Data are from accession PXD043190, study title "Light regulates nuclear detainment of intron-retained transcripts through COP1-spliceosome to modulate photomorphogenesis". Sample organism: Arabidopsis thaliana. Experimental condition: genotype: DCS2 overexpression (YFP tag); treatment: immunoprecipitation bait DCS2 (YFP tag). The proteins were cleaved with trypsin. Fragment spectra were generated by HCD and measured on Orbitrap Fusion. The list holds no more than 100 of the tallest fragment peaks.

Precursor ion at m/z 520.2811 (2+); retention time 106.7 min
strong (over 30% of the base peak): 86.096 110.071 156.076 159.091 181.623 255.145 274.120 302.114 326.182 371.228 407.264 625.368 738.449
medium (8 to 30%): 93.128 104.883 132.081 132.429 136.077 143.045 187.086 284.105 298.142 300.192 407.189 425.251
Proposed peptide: DWLSLVAVH (possible) / DWISLVAVH (possible)
Measured neutral mass: 1038.548 Da
Annotation, taking the likeliest candidate: b2 302.114, a2 274.120, immonium L/I 86.096, y1 156.076, y6 625.368, immonium H 110.071, y3 326.182, immonium W 159.091, y7 738.449, y2 255.145, int(SLVA) 371.228, b2-H2O 284.105, y4 425.251, int(SLV) 300.192